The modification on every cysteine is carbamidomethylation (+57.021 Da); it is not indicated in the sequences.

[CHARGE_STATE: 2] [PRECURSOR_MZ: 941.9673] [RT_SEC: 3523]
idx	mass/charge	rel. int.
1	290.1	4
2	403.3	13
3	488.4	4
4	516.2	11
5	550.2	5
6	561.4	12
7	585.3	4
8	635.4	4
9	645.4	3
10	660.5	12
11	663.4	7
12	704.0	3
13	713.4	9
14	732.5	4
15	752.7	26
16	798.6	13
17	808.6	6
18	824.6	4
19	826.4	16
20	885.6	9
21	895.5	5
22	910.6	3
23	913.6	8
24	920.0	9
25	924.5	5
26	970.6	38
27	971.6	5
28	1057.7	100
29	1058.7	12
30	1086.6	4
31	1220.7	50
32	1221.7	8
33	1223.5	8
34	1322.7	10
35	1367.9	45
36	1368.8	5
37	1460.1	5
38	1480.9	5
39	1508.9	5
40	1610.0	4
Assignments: {"403.3": "b3+", "488.4": "a4+", "516.2": "b4+", "561.4": "y5+", "635.4": "a5+", "645.4": "b5-H2O+", "660.5": "y6+", "663.4": "b5+", "798.6": "a6+", "808.6": "b6-H2O+", "826.4": "b6+", "885.6": "a7+ or y15++", "895.5": "b7-H2O+", "913.6": "b7+", "970.6": "y9+", "971.6": "y9+ isotope", "1057.7": "y10+", "1058.7": "y10+ isotope", "1220.7": "y11+", "1221.7": "y11+ isotope", "1223.5": "b10+", "1322.7": "b11+", "1367.9": "y12+", "1368.8": "y12+ isotope", "1508.9": "b13+", "1610.0": "y14+"}
Putative IDs:
1. ICEIFYSPNVVGELDK [very high, 99%]
PTMs: only the fixed ones
Chemical formula: C85H131N19O27S
Calculated monoisotopic mass: 1881.9183 Da
Intensity explained: 82%
Backbone bonds with an ion: 9 of 15
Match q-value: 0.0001
Protein: Large ribosomal subunit protein bL21m (Tb07.5F10.440, Q57UP4)
Observed mass: 1881.920 Da

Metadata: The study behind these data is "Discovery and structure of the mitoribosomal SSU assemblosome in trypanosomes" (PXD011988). Organism of origin: Trypanosoma brucei brucei TREU927. Sample details: strain: TREU927; material: affinity-purified mitoribosomal small subunit assembly intermediate. The digestion used trypsin. Instrument: LTQ Orbitrap Elite. MS2 resolution: low (0.5 m/z tolerance).